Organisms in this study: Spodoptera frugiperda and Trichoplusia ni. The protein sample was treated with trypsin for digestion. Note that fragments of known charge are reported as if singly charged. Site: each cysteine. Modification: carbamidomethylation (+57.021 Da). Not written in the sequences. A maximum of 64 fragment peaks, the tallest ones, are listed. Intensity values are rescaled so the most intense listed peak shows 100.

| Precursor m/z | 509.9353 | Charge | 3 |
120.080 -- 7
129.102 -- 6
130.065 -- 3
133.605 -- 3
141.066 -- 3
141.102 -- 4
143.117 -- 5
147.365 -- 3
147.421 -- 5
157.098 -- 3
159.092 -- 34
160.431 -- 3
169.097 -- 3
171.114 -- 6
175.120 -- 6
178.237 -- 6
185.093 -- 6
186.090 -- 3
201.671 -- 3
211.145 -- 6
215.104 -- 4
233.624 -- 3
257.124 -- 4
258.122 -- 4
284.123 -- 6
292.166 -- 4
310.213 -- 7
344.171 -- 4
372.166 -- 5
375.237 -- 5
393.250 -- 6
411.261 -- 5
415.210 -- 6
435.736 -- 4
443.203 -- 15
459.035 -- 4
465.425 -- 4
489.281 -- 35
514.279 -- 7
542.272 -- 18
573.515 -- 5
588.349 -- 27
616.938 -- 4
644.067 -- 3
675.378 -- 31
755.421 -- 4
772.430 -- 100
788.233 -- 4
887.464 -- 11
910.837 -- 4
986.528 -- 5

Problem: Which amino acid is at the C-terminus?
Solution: It is arginine (R).

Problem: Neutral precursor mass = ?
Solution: 1526.784 Da, the result of (m/z minus 1.00728) times 3.

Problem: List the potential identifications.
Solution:
#1 GGAWAVVDPSVNSLR | secure

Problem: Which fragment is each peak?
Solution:
772.43	y7
489.28	y4
159.09	imm. W
675.38	y6
588.35	y5
542.27	b6
443.20	b5
887.46	y8
514.28	a6
175.12	y1
185.09	internal PS
171.11	internal AV
415.21	a5
986.53	y9
143.12	internal AV-CO
375.24	y3
372.17	b4
344.17	a4
258.12	internal AW
215.10	internal VD
157.10	internal PS-CO
186.09	b3

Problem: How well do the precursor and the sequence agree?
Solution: Theoretical m/z 509.9353; mass error 0.0 ppm.

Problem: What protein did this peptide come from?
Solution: Acetyl-CoA carboxylase isoform X1 (LOC113498903, A0A7E5W2N9, Trichoplusia ni), residues 2125 to 2139.